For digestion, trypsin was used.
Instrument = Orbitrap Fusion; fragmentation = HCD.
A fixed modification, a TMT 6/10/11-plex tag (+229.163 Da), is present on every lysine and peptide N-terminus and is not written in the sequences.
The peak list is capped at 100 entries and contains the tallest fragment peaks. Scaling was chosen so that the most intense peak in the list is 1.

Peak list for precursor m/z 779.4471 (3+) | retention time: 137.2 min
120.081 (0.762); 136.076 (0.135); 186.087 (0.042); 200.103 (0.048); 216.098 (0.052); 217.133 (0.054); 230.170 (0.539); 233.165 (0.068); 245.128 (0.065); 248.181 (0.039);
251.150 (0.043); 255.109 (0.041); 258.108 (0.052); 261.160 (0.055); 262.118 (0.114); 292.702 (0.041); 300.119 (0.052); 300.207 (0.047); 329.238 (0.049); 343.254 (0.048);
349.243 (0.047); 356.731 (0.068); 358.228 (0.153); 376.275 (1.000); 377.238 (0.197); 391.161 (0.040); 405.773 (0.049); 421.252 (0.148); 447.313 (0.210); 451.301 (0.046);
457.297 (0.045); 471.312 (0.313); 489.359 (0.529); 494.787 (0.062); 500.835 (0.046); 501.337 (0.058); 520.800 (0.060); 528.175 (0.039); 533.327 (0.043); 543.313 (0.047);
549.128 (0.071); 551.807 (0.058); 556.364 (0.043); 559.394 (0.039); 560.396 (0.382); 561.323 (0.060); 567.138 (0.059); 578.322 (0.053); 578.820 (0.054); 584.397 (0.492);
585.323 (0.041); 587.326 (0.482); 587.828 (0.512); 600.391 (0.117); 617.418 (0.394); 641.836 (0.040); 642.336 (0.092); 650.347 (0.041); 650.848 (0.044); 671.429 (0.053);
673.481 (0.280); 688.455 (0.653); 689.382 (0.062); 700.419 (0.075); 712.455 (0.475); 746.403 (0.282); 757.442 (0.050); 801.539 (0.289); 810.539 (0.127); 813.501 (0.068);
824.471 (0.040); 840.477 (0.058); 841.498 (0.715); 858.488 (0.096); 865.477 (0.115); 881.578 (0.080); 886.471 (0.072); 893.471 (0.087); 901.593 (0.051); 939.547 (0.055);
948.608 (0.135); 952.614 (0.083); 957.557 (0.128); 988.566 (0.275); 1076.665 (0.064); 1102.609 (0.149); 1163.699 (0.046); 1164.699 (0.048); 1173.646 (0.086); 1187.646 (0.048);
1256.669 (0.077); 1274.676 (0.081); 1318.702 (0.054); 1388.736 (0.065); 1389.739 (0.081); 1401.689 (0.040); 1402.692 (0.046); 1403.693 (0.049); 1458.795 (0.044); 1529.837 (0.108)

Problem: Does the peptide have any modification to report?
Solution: None.

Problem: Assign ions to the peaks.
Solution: 120.08 (imm(F)), 186.09 (int(NA)), 200.10 (int(AQ)), 216.10 (int(ASG)), 230.17 (whole tag), 233.17 (int(FL-CO)), 258.11 (int(QE)), 261.16 (int(FL)), 262.12 (int(FN)), 358.23 (b1), 376.28 (y1), 391.16 (int(EFN)), 471.31 (b2), 489.36 (y2), 584.40 (b3), 600.39 (y3-NH3), 617.42 (y3), 671.43 (y4-NH3), 688.46 (y4), 712.46 (b4), 801.54 (y5), 813.50 (a5), 824.47 (b5-NH3), 841.50 (b5), 948.61 (y6), 988.57 (b6), 1076.67 (y8), 1102.61 (b7), 1163.70 (y9), 1164.70 (y9 iso1), 1173.65 (b8), 1388.74 (b11), 1389.74 (b11 iso1)

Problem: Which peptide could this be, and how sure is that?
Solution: QLLQEFNASGAFLAQLK
Estimated confidence: 0.90

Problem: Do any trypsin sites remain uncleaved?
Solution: No, none.

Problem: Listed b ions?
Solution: b1, b2, b3, b4, b5, b6, b7, b8 and b11.

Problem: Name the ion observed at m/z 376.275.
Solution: The ion y1 gives the peak at m/z 376.275; it corresponds to the last residue (K), charge 1+.